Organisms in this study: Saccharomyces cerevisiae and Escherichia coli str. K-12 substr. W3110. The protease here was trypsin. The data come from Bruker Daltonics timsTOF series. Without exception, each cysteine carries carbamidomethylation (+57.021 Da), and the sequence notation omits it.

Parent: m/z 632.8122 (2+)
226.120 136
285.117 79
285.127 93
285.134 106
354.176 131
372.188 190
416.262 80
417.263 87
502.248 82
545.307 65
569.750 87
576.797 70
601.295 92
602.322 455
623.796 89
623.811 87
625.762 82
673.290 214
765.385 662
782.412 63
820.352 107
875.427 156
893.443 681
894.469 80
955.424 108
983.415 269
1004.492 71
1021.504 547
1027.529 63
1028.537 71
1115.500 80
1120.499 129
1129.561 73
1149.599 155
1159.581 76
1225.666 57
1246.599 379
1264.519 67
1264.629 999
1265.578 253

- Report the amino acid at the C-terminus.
  R = arginine.

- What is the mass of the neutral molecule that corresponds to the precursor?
  1263.610 Da, i.e. (m/z − 1.00728) × 2.

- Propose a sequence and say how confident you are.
  * DKQQYGEGLAR [near certain]

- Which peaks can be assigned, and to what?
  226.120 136 b2-H2O
285.117 79 ?
285.127 93 ?
285.134 106 ?
354.176 131 b3-H2O
372.188 190 b3
416.262 80 y4
417.263 87 ?
502.248 82 y9-H2O(2+)
545.307 65 y5
569.750 87 ?
576.797 70 ?
601.295 92 ?
602.322 455 y6
623.796 89 ?
623.811 87 prec-H2O(2+)
625.762 82 ?
673.290 214 ?
765.385 662 y7
782.412 63 ?
820.352 107 ?
875.427 156 y8-H2O
893.443 681 y8
894.469 80 ?
955.424 108 ?
983.415 269 ?
1004.492 71 y9-NH3
1021.504 547 y9
1027.529 63 ?
1028.537 71 ?
1115.500 80 ?
1120.499 129 ?
1129.561 73 ?
1149.599 155 y10
1159.581 76 ?
1225.666 57 ?
1246.599 379 ?
1264.519 67 ?
1264.629 999 prec
1265.578 253 ?

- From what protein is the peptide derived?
  Leu/Ile/Val-binding protein (livJ, P0AD98, Escherichia coli), residues 169 to 179; number of other genes with the same peptide: 2.

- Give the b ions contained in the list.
  b3.